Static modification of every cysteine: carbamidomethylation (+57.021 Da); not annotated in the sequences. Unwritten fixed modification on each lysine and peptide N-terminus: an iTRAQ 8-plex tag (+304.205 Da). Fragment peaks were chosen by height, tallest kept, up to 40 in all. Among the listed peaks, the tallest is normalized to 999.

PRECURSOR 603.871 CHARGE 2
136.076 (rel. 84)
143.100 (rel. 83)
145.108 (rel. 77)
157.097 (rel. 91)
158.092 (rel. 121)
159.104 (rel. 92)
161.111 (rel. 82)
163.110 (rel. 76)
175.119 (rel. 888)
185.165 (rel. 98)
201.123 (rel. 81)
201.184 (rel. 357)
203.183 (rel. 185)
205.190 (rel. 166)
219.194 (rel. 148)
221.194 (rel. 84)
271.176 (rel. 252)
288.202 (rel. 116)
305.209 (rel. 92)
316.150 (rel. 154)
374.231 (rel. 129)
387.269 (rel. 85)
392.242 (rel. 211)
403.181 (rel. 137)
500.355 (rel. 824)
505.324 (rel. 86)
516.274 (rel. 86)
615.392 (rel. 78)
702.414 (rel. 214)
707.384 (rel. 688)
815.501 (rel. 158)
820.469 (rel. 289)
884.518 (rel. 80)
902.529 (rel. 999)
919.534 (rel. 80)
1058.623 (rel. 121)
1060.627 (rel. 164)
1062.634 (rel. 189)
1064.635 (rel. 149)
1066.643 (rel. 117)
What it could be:
#1 SLSDLVIR [99%]
Modified residues: only the fixed ones
Elemental formula: C46[13C]7H95N14[15N]O16
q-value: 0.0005
Protein match: Thioredoxin domain-containing protein (PHATRDRAFT_49158, B7G9P2)
Protein positions: 276-283
Precursor neutral mass: 1205.727 Da
Order not shown by the fragments: none
Assignments:
158.092  y1-17
175.119  y1
201.123  internal LS
271.176  y2-17
288.202  y2
305.209  whole tag
316.150  internal LSD
387.269  y3
392.242  b1
500.355  y4
505.324  b2
615.392  y5
702.414  y6
707.384  b4
815.501  y7
820.469  b5
919.534  b6

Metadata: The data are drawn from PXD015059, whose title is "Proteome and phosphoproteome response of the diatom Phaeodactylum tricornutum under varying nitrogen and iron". Sample species: Phaeodactylum tricornutum. Enzyme used for proteolysis: trypsin. Mass spectrometer used: LTQ Orbitrap Velos.